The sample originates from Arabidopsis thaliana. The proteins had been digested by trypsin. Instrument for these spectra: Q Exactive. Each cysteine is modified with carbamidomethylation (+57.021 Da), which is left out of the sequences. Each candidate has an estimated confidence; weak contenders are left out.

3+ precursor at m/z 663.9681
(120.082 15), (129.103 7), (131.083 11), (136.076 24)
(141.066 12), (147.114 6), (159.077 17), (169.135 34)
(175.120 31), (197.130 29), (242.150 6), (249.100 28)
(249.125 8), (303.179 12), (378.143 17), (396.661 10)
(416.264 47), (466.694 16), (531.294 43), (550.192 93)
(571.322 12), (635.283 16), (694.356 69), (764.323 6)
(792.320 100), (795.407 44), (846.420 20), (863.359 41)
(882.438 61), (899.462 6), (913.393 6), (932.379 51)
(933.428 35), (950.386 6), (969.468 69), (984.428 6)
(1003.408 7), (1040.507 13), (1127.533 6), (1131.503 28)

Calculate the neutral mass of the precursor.
Taking the proton mass 1.00728 off the m/z and then multiplying by 3 gives 1988.882 Da.

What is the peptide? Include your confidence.
[Gln->pyro-Glu]-QHEGDLEASASSTYDLQR (secure)

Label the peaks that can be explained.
{"175.120": "y1", "303.179": "y2", "416.264": "y3", "531.294": "y4", "694.356": "y5", "795.407": "y6", "882.438": "y7", "969.468": "y8", "1040.507": "y9", "1127.533": "y10", "249.100": "b2", "378.143": "b3", "550.192": "b5", "792.320": "b7", "396.661": "b7++", "863.359": "b8", "950.386": "b9", "932.379": "b9-H2O", "466.694": "b9-H2O++", "1003.408": "b10-H2O", "764.323": "a7", "131.083": "int. AS-CO", "141.066": "int. AS-H2O", "159.077": "int. AS", "242.150": "int. LQ", "136.076": "Imm-Y"}